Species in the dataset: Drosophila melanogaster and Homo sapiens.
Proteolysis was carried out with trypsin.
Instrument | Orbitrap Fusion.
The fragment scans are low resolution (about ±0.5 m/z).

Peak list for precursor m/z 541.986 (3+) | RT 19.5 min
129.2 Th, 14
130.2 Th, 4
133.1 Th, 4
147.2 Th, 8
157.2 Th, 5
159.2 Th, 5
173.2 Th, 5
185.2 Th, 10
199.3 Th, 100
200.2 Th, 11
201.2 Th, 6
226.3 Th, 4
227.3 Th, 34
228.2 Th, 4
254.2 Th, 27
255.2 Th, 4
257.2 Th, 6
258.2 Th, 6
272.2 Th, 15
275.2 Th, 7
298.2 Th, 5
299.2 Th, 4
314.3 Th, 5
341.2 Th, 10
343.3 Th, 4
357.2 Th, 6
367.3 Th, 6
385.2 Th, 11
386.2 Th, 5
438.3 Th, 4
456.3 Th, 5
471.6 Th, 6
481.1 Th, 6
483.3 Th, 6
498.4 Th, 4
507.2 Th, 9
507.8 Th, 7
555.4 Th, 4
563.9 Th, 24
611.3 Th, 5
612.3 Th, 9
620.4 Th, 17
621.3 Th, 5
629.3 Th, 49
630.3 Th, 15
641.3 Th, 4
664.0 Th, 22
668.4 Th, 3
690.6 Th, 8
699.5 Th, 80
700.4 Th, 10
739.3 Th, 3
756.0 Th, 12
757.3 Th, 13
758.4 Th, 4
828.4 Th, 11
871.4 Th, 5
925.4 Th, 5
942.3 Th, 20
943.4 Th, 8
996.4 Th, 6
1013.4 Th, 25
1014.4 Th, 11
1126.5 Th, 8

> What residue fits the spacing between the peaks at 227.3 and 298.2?
The residue matching the gap of 70.9 is alanine (A), residue mass 71.0.

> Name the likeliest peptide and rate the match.
LIASLLANAKPQEQK
Chance of being right: 99%

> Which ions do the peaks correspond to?
147.2 y1+, 275.2 y2+, 629.3 y5+, 757.3 y6+, 828.4 y7+, 942.3 y8+, 471.6 y8++, 1013.4 y9+, 507.2 y9++, 1126.5 y10+, 563.9 y10++, 620.4 y11++, 664.0 y12++, 699.5 y13++, 756.0 y14++, 227.3 b2+, 298.2 b3+, 385.2 b4+, 612.3 y5-NH3+, 690.6 y13-H2O++, 199.3 a2+, 630.3 y5+ M+1, 758.4 y6+ M+1, 943.4 y8+ M+1, 1014.4 y9+ M+1

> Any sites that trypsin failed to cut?
The peptide contains none.

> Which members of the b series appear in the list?
b2, b3 and b4.